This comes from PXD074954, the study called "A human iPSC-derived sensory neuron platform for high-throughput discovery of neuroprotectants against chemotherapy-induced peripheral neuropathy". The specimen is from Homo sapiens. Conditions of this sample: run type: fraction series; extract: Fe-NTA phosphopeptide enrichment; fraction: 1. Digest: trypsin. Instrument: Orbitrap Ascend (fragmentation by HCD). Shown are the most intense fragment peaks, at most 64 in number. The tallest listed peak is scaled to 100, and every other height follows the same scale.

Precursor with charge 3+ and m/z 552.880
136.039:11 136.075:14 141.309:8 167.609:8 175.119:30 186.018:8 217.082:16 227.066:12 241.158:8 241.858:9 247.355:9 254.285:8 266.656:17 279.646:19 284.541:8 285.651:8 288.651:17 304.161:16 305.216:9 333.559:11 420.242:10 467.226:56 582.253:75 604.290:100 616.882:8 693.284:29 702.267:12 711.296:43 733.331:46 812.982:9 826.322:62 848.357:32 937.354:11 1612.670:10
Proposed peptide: [+304.2071]-DS[+79.9663]DEDEDYER, almost certain, 99%
Modified residues: a TMTpro tag on the N-terminus and phosphorylation on S2
Monoisotopic mass: 1655.6161 Da
Explained intensity: 73%
Organism: Homo sapiens
Precursor neutral mass: 1655.618 Da
Order not fixed by the main ion series: S2-D3
Peak identities: 136.075 -> Y immonium; 175.119 -> y1; 304.161 -> y2; 305.216 -> cleaved tag; 420.242 -> b1; 467.226 -> y3; 582.253 -> y4; 604.290 -> b3-H3PO4; 693.284 -> y5-H2O; 702.267 -> b3; 711.296 -> y5; 733.331 -> b4-H3PO4; 826.322 -> y6; 848.357 -> b5-H3PO4; 937.354 -> y7-H2O